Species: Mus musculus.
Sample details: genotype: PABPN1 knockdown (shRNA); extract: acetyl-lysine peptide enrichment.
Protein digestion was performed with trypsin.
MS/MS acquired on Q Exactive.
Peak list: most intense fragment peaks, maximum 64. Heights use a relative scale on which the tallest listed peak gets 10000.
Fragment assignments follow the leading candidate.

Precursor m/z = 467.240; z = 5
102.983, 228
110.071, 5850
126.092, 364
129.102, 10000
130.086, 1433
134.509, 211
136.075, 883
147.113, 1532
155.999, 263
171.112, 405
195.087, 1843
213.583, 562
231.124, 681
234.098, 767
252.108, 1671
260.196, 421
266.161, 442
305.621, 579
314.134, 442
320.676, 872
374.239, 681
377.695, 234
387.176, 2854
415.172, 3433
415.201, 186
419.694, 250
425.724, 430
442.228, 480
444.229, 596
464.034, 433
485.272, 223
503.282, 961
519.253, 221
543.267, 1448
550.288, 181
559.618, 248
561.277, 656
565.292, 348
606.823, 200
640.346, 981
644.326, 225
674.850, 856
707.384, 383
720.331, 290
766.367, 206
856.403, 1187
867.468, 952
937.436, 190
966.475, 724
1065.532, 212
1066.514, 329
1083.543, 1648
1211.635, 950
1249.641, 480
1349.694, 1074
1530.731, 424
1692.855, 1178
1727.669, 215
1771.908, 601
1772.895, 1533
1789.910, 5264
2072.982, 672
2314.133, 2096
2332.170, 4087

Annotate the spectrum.
y1 147.113
y2 260.196
y3 374.239
y4 503.282
y5 640.346
y5++ 320.676
y6++ 377.695
y7 867.468
y9 1083.543
y10 1211.635
y11++ 674.850
y15 1789.910
b2 195.087
b3 252.108
b4 415.172
b5 543.267
b10++ 561.277
b11 1249.641
b15 1692.855
b18 2072.982
y1-H2O 129.102
y1-NH3 130.086
y4-H2O 485.272
y7-NH3++ 425.724
y9-H2O 1065.532
y9-NH3 1066.514
y15-H2O 1771.908
y15-NH3 1772.895
b3-H2O 234.098
b8-H2O++ 419.694
b9-H2O 966.475
a4 387.176
precursor 2332.170
internal KH 266.161
internal PTD 314.134
internal KPTD 442.228
internal PTDKHK 707.384
immonium H 110.071
immonium Y 136.075

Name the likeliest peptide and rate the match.
HGGYKPTDKHKTDLNHENLK 99%